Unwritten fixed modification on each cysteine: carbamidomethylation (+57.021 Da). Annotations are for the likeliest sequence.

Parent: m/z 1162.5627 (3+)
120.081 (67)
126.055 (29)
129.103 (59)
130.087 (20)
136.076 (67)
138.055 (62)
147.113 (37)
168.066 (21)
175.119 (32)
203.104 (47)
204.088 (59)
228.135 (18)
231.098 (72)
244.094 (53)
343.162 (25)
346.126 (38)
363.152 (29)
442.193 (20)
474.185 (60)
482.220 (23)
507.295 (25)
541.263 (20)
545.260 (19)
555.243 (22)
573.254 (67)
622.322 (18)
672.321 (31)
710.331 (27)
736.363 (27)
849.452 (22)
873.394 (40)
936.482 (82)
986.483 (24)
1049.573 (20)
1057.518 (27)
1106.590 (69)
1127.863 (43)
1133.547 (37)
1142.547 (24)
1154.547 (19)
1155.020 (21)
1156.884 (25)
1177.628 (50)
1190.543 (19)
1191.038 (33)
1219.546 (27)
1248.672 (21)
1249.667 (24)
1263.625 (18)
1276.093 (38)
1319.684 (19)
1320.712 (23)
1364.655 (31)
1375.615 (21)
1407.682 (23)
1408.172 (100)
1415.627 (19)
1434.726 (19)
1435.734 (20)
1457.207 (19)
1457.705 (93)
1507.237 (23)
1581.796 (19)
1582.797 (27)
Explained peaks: 147.113: y1, 507.295: y4, 622.322: y5, 736.363: y6, 849.452: y7, 936.482: y8, 1049.573: y9, 1106.590: y10, 1177.628: y11, 1248.672: y12, 1434.726: y14, 1581.796: y15, 1407.682: y27²⁺, 1457.207: y28²⁺, 231.098: b2, 346.126: b3, 474.185: b4, 573.254: b5, 672.321: b6, 1155.020: b22²⁺, 1190.543: b23²⁺, 129.103: y1-H2O, 130.087: y1-NH3, 555.243: b5-H2O, 1375.615: b13-H2O, 203.104: a2, 545.260: a5, 1156.884: prec-NH3³⁺, 228.135: int. QV, 244.094: int. DQ, 343.162: int. DQV, 120.081: Imm-F, 1191.038: b23²⁺ iso1, 1249.667: y12 iso1, 1435.734: y14 iso1, 1582.797: y15 iso1
Call: TEDQVVSSDFIGDSHSSIFDAAAGISLNDNFVK (almost certain)
Modifications: none | Theoretical neutral mass: 3484.6270 Da

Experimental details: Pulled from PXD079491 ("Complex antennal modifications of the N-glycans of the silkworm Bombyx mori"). Source species: Bombyx mori. Conditions of this sample: extract: HILIC glycopeptide enrichment, trypsin in-solution digest. The proteins had been digested by trypsin. Spectra were acquired by HCD fragmentation; the instrument was Q Exactive HF.